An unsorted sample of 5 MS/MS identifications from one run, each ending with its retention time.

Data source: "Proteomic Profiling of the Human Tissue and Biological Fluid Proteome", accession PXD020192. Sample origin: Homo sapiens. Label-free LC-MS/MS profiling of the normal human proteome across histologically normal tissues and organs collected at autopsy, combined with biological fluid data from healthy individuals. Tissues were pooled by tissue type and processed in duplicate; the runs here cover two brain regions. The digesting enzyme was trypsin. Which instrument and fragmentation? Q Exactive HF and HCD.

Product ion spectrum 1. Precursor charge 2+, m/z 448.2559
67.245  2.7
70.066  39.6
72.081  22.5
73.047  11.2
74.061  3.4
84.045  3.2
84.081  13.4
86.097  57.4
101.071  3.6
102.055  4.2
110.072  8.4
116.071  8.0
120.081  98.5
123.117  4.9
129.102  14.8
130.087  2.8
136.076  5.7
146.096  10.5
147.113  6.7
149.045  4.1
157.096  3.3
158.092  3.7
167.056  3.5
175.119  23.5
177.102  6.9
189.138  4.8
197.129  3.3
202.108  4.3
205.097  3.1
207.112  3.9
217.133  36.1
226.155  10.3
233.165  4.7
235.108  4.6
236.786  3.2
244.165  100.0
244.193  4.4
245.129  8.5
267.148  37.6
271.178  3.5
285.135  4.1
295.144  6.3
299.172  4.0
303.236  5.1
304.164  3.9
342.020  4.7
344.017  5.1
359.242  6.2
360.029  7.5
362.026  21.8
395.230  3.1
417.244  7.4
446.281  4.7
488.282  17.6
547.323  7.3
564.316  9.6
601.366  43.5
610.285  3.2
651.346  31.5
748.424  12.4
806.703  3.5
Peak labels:
- y1+, 175.119
- y3+, 359.242
- y4+, 488.282
- y5+, 601.366
- b2+, 295.144
- y1-NH3+, 158.092
- y2-NH3+, 271.178
- a2+, 267.148
- E-H2O immonium, 84.045
- L/I immonium, 86.097
- E immonium, 102.055
- F immonium, 120.081
Possible sequences:
1. FFLEALR - high, 98%
RT (min): 69.2

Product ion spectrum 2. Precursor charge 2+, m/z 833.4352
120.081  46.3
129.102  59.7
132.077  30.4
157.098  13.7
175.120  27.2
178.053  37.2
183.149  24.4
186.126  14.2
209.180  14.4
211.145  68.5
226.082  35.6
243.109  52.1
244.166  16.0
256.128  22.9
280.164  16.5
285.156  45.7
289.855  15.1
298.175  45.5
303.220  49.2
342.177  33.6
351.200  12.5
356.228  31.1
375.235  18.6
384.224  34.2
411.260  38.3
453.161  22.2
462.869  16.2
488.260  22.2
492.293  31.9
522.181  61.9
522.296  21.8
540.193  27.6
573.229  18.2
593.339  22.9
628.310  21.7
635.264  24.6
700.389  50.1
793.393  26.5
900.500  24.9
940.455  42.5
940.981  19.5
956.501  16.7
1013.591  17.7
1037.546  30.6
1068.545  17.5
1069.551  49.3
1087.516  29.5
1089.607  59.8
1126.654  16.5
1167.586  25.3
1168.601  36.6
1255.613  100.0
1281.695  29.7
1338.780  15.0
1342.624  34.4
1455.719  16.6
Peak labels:
- y1+, 175.120
- y4+, 492.293
- y7+, 793.393
- y8+, 940.455
- y9+, 1087.516
- y11+, 1255.613
- y11++, 628.310
- y13+, 1455.719
- b2+, 211.145
- b4+, 411.260
- a2+, 183.149
- internal SPA, 256.128
- internal PLS-H2O, 280.164
- internal PLS, 298.175
- F immonium, 120.081
Possible sequences:
1. LPLSPAFFGEDGIFR - high, 98%
RT (min): 95.0

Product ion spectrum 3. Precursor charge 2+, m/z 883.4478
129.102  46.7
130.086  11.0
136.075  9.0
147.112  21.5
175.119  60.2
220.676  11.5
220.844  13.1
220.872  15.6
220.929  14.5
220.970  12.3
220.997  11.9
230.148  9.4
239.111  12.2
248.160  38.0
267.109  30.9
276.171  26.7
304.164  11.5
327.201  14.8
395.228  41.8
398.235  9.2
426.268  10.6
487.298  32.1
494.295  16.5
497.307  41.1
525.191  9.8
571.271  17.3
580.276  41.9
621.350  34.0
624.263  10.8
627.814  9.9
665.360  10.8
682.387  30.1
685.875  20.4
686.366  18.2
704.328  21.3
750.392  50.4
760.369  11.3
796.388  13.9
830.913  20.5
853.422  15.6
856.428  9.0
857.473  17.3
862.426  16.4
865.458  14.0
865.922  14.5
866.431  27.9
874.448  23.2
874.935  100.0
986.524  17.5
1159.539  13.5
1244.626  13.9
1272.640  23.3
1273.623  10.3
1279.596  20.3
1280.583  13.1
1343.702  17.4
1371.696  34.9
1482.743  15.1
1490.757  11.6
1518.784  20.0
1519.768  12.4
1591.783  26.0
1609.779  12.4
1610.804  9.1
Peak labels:
- y1+, 175.119
- y4+, 487.298
- y7+, 857.473
- y8+, 986.524
- y10++, 621.350
- y11++, 685.875
- y12++, 750.392
- b2+, 267.109
- b4+, 525.191
- b5+, 624.263
- b10+, 1279.596
- b11++, 704.328
- b13+, 1591.783
- b13++, 796.388
- y12-NH3+, 1482.743
- y13-H2O+, 1610.804
- a2+, 239.111
- precursor-H2O++, 874.448
- precursor-NH3++, 874.935
Possible sequences:
1. HEEEVRELQEQLAR - high, 99%
RT (min): 44.9

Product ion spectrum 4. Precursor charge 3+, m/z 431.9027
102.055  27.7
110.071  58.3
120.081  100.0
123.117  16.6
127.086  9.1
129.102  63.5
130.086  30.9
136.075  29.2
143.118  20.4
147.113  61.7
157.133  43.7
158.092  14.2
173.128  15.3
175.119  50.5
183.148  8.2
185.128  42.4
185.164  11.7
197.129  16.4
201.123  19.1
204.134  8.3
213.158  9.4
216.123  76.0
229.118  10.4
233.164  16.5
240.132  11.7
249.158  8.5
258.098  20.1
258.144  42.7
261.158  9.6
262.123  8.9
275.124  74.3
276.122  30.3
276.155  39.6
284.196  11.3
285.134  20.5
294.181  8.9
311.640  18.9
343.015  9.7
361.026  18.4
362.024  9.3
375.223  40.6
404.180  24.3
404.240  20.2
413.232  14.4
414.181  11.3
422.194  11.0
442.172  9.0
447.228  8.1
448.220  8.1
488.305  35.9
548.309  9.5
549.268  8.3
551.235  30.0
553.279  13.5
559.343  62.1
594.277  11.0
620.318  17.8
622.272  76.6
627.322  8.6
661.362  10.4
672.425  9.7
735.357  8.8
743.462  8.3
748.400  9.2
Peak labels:
- y1+, 147.113
- y2+, 276.155
- y3+, 375.223
- y4+, 488.305
- y5+, 559.343
- y6+, 672.425
- y7+, 743.462
- b2+, 275.124
- b3+, 422.194
- b4+, 551.235
- b4++, 276.122
- b5+, 622.272
- b5++, 311.640
- b6+, 735.357
- y1-H2O+, 129.102
- y1-NH3+, 130.086
- y2-H2O+, 258.144
- b3-H2O+, 404.180
- a5+, 594.277
- internal AI-CO, 157.133
- internal AI, 185.128
- internal LV-CO, 185.164
- internal VE-CO, 201.123
- internal LV, 213.158
- internal VE, 229.118
- internal ALV, 284.196
- internal HF, 285.134
- E immonium, 102.055
- H immonium, 110.071
- F immonium, 120.081
Possible sequences:
1. HHFEAIALVEK - high, 99%
RT (min): 42.2

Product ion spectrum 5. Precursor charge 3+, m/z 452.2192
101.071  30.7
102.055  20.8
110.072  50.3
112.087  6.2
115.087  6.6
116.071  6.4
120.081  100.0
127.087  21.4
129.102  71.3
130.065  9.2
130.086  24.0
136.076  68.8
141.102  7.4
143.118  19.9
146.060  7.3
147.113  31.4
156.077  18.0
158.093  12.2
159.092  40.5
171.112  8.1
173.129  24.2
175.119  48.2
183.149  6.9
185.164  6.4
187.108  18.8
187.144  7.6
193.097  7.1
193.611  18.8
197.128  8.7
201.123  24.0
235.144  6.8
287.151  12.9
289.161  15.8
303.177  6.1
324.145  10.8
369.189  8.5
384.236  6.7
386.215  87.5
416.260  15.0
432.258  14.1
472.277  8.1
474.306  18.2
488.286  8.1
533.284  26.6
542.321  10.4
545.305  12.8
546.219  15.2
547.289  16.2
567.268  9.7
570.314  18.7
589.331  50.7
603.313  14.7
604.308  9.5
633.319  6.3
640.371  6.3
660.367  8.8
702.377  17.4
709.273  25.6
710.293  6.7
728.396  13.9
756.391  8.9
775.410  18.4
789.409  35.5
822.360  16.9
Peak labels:
- y1+, 175.119
- y3+, 289.161
- y4+, 386.215
- y4++, 193.611
- y5+, 533.284
- b4+, 546.219
- b5+, 709.273
- b6+, 822.360
- y1-NH3+, 158.093
- y4-NH3+, 369.189
- R-NH3 immonium, 112.087
- F immonium, 120.081
- Y immonium, 136.076
Possible sequences:
1. KPC(+57.02)C(+57.02)YIFPGGR - high, 99%
RT (min): 39.4